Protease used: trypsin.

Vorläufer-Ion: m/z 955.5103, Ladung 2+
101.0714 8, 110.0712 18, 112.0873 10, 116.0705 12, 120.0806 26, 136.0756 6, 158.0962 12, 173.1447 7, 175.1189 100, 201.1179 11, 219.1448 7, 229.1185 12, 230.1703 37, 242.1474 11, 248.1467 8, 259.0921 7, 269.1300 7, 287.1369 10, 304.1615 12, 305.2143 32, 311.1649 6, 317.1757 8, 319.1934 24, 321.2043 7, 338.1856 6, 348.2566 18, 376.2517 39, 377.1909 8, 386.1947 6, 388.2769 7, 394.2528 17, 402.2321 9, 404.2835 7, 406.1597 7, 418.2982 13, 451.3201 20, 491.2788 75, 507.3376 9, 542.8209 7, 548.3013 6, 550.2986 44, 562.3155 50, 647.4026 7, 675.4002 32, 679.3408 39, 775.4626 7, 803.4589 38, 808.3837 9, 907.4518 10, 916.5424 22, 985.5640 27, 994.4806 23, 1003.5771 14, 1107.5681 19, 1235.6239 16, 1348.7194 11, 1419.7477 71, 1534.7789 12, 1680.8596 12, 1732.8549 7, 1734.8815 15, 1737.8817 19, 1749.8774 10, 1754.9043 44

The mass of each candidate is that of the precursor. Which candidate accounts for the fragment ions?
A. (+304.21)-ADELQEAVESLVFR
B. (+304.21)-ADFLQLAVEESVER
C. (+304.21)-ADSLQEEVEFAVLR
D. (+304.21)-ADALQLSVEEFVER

(+304.21)-ADALQLSVEEFVER (D). For the b and y ions, the match counts are 5 for A, 6 for B, 5 for C and 19 for D.

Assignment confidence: secure
Matched peaks:
m/z 101.0714: imm. Q
m/z 112.0873: imm. R-NH3
m/z 120.0806: imm. F
m/z 175.1189: y1
m/z 229.1185: VE internal
m/z 259.0921: EE internal
m/z 287.1369: y2-NH3
m/z 304.1615: y2
m/z 305.2143: tag ion
m/z 348.2566: a1
m/z 376.2517: b1
m/z 406.1597: EEF internal
m/z 491.2788: b2
m/z 550.2986: y4
m/z 562.3155: b3
m/z 647.4026: a4
m/z 675.4002: b4
m/z 679.3408: y5
m/z 775.4626: a5
m/z 803.4589: b5
m/z 808.3837: y6
m/z 907.4518: y7
m/z 916.5424: b6
m/z 985.5640: b7-H2O
m/z 994.4806: y8
m/z 1003.5771: b7
m/z 1107.5681: y9
m/z 1235.6239: y10
m/z 1348.7194: y11
m/z 1419.7477: y12
m/z 1534.7789: y13